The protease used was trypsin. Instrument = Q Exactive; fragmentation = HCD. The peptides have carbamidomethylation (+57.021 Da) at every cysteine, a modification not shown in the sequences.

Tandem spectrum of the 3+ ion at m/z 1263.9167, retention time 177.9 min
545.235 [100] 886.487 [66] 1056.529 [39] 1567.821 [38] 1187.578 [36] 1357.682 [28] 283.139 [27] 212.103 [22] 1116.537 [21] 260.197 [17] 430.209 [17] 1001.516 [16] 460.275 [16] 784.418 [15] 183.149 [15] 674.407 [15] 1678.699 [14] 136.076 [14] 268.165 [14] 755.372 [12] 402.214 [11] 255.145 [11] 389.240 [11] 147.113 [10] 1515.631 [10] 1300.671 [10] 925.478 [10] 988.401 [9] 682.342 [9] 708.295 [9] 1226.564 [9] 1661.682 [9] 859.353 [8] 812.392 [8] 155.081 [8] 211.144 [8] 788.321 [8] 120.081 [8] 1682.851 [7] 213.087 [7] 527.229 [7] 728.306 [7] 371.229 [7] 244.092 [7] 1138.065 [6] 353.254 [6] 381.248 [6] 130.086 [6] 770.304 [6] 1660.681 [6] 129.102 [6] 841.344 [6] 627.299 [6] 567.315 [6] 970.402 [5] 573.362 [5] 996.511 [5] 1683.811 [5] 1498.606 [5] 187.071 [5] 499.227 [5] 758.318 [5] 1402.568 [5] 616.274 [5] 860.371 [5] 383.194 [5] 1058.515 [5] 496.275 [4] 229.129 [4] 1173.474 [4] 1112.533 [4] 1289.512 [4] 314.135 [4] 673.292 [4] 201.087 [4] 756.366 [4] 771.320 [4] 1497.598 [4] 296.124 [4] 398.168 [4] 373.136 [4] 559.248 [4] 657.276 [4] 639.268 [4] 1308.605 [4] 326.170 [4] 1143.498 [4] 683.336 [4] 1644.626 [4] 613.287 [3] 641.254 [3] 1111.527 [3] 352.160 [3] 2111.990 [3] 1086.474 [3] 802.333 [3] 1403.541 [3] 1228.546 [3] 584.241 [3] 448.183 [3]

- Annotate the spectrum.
  * 147.113 = y1+
* 260.197 = y2+
* 389.240 = y3+
* 460.275 = y4+
* 573.362 = y5+
* 674.407 = y6+
* 886.487 = y8+
* 1001.516 = y9+
* 1116.537 = y10+
* 1187.578 = y11+
* 1300.671 = y12+
* 1357.682 = y13+
* 1567.821 = y15+
* 784.418 = y15++
* 1682.851 = y16+
* 1056.529 = y21++
* 1138.065 = y22++
* 187.071 = b2+
* 244.092 = b3+
* 373.136 = b4+
* 641.254 = b8+
* 788.321 = b9+
* 859.353 = b10+
* 988.401 = b11+
* 1173.474 = b13+
* 1515.631 = b16+
* 1678.699 = b17+
* 129.102 = y1-H2O+
* 130.086 = y1-NH3+
* 371.229 = y3-H2O+
* 770.304 = b9-H2O+
* 841.344 = b10-H2O+
* 1498.606 = b16-NH3+
* 1660.681 = b17-H2O+
* 1661.682 = b17-NH3+
* 155.081 = internal GP
* 183.149 = internal PL-CO
* 201.087 = internal AE
* 211.144 = internal PL
* 212.103 = internal GPG
* 213.087 = internal DP
* 268.165 = internal PLG
* 283.139 = internal PGGA
* 296.124 = internal PDT-H2O
* 314.135 = internal PDT
* 326.170 = internal DPL
* 381.248 = internal PLGL
* 383.194 = internal DPLG
* 430.209 = internal PGGFA
* 545.235 = internal PGGAFD
* 559.248 = internal PGGFAE
* 567.315 = internal PLGLAD
* 627.299 = internal PDTLAE
* 120.081 = imm. F
* 136.076 = imm. Y

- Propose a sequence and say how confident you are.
  AN[Deamidated]GEGPGGFAEGQDNLYPGGAFDPLGLADDPDTLAELK
Confidence in the match: strong, 95%
Close rivals: none in contention

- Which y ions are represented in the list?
  y1, y2, y3, y4, y5, y6, y8, y9, y10, y11, y12, y13, y15, y16, y21 and y22.

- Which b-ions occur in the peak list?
  b2, b3, b4, b8, b9, b10, b11, b13, b16 and b17.

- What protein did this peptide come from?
  Chlorophyll a-b binding protein, chloroplastic (D9Q98_003898, A0A9D4YXW0), residues 167 to 204.